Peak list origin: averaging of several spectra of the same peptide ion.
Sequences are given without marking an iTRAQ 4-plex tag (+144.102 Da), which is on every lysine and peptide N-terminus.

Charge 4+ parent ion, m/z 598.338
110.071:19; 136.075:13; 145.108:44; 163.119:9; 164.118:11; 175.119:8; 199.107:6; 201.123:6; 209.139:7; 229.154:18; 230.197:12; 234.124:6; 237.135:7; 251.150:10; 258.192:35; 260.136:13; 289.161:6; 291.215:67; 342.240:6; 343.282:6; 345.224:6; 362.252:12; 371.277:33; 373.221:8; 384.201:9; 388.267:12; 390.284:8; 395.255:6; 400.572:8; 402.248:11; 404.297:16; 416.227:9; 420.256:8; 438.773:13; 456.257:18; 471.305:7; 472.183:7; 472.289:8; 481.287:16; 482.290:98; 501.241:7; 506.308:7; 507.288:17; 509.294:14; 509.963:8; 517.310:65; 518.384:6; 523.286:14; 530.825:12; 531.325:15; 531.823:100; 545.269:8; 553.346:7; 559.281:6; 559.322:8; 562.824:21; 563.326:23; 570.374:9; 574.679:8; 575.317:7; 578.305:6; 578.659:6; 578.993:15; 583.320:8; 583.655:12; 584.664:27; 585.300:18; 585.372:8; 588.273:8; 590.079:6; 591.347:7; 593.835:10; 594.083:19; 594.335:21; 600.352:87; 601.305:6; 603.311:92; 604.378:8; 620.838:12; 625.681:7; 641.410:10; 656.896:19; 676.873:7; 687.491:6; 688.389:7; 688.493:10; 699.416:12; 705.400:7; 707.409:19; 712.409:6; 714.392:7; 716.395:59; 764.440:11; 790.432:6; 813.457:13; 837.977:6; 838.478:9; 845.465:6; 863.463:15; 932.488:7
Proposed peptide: DITELFSQLHVSSKPEK
Conf.: near certain
Lower-ranked matches: none found
PTMs: only the fixed ones
Formula: C99[13C]9H176N25[15N]3O32
Monoisotopic mass: 2389.3218 Da
Explained intensity: 57%
Assigned peaks: 110.071 imm(H), 145.108 tag ion, 209.139 internal HV-CO, 237.135 internal HV, 251.150 internal LH, 260.136 b_1, 291.215 y_1, 345.224 a_2, 373.221 b_2, 395.255 y_4++, 400.572 y_8+++, 402.248 y_2-H2O, 420.256 y_2, 438.773 y_5++, 456.257 b_3-H2O, 482.290 y_6++, 509.963 y_11+++, 517.310 y_3, 531.823 y_7++, 575.317 a_4, 585.300 b_4-H2O, 591.347 y_8-H2O++, 593.835 prec-H2O++++, 594.083 prec-NH3++++, 594.335 prec-NH3++++ iso1, 600.352 y_8++, 603.311 b_4, 656.896 y_9++, 712.409 y_10-NH3++, 714.392 b_11++, 716.395 b_5, 764.440 y_11++, 837.977 y_12++, 838.478 y_12++ iso1, 863.463 b_6, 932.488 b_7-H2O

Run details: The specimen is from Plasmodium falciparum. Precursor fragmentation: HCD.